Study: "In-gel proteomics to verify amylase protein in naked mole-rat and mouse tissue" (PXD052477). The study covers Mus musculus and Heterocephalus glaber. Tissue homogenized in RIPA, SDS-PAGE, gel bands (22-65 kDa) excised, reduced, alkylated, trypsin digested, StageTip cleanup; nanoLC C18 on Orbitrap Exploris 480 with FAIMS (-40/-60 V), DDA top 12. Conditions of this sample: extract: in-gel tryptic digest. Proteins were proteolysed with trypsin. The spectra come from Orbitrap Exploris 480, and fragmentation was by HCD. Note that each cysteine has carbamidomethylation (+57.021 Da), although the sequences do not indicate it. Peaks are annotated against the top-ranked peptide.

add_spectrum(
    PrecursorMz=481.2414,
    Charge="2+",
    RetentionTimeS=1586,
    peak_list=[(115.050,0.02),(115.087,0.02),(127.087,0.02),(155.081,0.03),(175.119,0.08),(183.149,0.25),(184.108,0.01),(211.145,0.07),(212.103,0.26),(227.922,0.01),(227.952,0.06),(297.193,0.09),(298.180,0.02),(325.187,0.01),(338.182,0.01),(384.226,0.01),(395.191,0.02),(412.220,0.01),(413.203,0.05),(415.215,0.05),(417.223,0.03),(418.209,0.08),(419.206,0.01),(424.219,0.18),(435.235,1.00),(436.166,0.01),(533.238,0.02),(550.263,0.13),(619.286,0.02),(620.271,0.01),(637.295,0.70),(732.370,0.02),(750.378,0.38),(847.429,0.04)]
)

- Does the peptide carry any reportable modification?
  None to report.

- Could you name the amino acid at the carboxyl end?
  R (arginine).

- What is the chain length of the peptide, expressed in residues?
  It contains 9 residues.

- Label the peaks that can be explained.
  y1 +R = 175.119; y2 +Y = 338.182; y3 +P = 435.235; y4 +D = 550.263; y5 +S = 637.295; y6 +L = 750.378; y7 +P = 847.429; y7 2+ = 424.219; b2 +GG = 115.050; b3 +P = 212.103; b4 +L = 325.187; b5 +S = 412.220; y3-H2O = 417.223; y3-NH3 = 418.209; y4-NH3 = 533.238; y5-H2O = 619.286; y5-NH3 = 620.271; y6-H2O = 732.370; y7-H2O 2+ = 415.215; a3 = 184.108; a4 = 297.193; a5 = 384.226; int. GP-CO = 127.087; int. GP = 155.081; int. PL-CO = 183.149; int. PL = 211.145; int. PLSD = 413.203

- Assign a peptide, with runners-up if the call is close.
  GGPLSDPYR 99%

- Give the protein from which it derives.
  Carbonic anhydrase (CA3, A0A0P6IYI5, Heterocephalus glaber), residues 116 to 124; number of other genes with the same peptide: 1.

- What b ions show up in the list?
  b2, b3, b4 and b5.

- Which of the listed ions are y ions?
  y1, y2, y3, y4, y5, y6 and y7.